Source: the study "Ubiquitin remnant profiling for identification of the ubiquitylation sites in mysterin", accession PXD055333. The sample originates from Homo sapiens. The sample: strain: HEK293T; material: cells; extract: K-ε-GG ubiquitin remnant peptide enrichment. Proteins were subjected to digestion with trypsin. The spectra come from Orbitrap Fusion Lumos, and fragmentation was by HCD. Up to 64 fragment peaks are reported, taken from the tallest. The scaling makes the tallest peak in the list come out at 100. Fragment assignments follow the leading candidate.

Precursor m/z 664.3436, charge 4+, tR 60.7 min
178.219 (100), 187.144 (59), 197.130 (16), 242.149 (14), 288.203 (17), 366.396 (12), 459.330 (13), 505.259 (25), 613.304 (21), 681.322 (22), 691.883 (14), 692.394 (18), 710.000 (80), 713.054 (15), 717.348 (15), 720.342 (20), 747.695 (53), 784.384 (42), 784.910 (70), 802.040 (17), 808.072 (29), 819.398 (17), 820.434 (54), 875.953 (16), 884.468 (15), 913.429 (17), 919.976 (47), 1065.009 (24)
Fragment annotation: y2 at 288.203, y12^2 at 691.883, y14^2 at 784.910, y15^2 at 820.434, y16^2 at 884.468, y17^2 at 919.976, b2-H2O at 197.130, b14-NH3^2 at 784.384, b16-H2O^2 at 875.953, a2 at 187.144, internal IQ at 242.149
Peptide call: TIQC(cam)AK(gg)AQAGEGVRPSPMQLELR (fairly confident, 90%)
Mods: carbamidomethylation on C4 and a diglycine remnant of ubiquitin on K6 | Molecular formula: C110H188N36O36S2 | Mass error: +0.9 ppm | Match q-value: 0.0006 | Species: Homo sapiens | Precursor neutral mass: 2653.345 Da | Residues whose order the peaks leave open: T1-K6, G10-E11, G12-E21, L22-R23